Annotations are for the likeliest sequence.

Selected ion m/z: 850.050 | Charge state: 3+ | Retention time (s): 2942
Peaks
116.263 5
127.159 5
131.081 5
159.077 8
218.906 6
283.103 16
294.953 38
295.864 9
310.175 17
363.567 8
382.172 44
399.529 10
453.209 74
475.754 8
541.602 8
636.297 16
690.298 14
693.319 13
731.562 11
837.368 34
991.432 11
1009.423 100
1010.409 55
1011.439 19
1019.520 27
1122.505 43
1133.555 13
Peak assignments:
310.175  y2 +YK
636.297  y6
693.319  y7 +G
1009.423  y11
1122.505  y12 +L
159.077  b2 +SA
690.298  b7
837.368  b8 +F
382.172  y8-NH3++
131.081  a2
Plausible peptides:
- SAESSLDFSQSSSLLN(deam)GGSGPGGDYK 90%
PTMs: deamidation on N16 | Theoretical neutral mass: 2547.1249 Da | Matched intensity: 48% | Backbone bonds with an ion: 8 of 25 | Protein match: Neurofilament medium polypeptide (NEFM, P07197) | Location: 70-95 | Species: Homo sapiens

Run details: The biological source of the sample is Homo sapiens. The peptide ions were fragmented by HCD.